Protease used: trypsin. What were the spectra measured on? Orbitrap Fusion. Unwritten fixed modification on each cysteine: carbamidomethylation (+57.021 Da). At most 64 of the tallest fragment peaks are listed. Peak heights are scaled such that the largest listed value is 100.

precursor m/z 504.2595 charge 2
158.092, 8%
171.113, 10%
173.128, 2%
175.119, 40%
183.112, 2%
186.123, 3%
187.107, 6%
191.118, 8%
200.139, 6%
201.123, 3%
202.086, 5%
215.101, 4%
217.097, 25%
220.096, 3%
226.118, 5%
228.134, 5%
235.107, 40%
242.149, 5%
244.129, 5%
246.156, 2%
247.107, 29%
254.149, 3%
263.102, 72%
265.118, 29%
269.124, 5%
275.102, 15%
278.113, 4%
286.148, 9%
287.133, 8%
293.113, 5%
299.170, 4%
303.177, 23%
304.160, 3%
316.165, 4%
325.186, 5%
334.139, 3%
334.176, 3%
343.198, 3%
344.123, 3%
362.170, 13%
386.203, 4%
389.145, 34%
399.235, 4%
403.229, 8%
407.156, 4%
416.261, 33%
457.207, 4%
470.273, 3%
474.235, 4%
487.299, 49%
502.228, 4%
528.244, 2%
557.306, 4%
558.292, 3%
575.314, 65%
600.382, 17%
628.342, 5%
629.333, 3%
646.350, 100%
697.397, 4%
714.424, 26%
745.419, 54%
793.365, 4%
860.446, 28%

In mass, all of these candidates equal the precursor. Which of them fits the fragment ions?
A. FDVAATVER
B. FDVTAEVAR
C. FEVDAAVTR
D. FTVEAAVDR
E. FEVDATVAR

A fits best.

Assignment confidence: almost certain
Assigned peaks: 158.092 [y1-NH3+] | 171.113 [internal VA] | 173.128 [internal TV-CO] | 175.119 [y1+] | 183.112 [internal TV-H2O] | 187.107 [internal DV-CO] | 201.123 [internal TV] | 215.101 [internal DV] | 235.107 [a2+] | 242.149 [internal VAA] | 244.129 [y4-NH3++] | 263.102 [b2+] | 286.148 [y2-H2O+] | 287.133 [y2-NH3+] | 304.160 [y2+] | 334.176 [a3+] | 343.198 [internal VAAT] | 362.170 [b3+] | 386.203 [y3-NH3+] | 403.229 [y3+] | 557.306 [y5-H2O+] | 558.292 [y5-NH3+] | 575.314 [y5+] | 628.342 [y6-H2O+] | 646.350 [y6+] | 745.419 [y7+] | 860.446 [y8+]
Likely also present: EYNLALGAR/2 at m/z 503.77, with 246.156 [y2+] | 293.113 [b2+] | 303.177 [y3+] | 407.156 [b3+] | 416.261 [y4+] | 487.299 [y5+] | 600.382 [y6+] | 714.424 [y7+]